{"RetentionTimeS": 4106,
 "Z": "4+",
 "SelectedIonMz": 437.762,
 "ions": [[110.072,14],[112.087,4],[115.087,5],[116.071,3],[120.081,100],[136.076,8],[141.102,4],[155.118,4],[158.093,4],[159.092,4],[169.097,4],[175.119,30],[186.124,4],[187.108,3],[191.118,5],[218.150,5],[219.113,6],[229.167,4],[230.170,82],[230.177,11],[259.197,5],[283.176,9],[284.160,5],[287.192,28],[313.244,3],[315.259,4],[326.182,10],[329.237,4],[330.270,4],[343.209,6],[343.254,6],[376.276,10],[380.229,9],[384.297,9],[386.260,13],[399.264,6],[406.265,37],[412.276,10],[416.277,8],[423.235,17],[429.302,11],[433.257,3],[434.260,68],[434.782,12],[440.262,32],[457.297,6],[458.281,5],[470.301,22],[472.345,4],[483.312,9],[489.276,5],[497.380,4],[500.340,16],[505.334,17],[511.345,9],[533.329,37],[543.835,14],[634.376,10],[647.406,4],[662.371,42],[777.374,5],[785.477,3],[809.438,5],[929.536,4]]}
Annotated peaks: 175.119 y1 +R | 343.209 y3 +PA | 440.262 y4 +P | 399.264 y5^2+ +K[TMT6plex] | 434.782 y6^2+ +A | 470.301 y7^2+ +A | 543.835 y8^2+ +F | 287.192 b1 +[TMT6plex]-G | 434.260 b2 +F | 533.329 b3 +V | 662.371 b4 +E | 809.438 b5 +F | 158.093 y1-NH3 | 326.182 y3-NH3 | 423.235 y4-NH3 | 259.197 a1 | 406.265 a2 | 505.334 a3 | 634.376 a4 | 433.257 precursor-H2O^4+ | 141.102 int. PA-CO | 169.097 int. PA | 191.118 int. FA-CO | 219.113 int. FA | 429.302 int. AK[TMT6plex] | 500.340 int. AAK[TMT6plex] | 647.406 int. FAAK[TMT6plex] | 112.087 immonium R-NH3 | 120.081 immonium F | 230.170 tag ion
Best match: [TMT6plex]-GFVEFAAK[TMT6plex]PPAR
How sure: almost certain, 99%
Mods: a TMT 6/10/11-plex tag on the N-terminus and a TMT 6/10/11-plex tag on K8
Chemical formula: C77[13C]8H132N18[15N]2O19
Matched intensity: 75%
Source protein: Paraspeckle component 1 (PSPC1, Q8WXF1)
Measured neutral mass: 1747.019 Da
Order taken from the database: P10-A11

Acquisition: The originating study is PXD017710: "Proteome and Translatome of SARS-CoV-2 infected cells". In terms of species, the sample is from Homo sapiens. Sample details: run type: fraction series; material: cells; fraction: 7. Protein cleavage by trypsin. The spectra come from Q Exactive HF, and fragmentation was by HCD.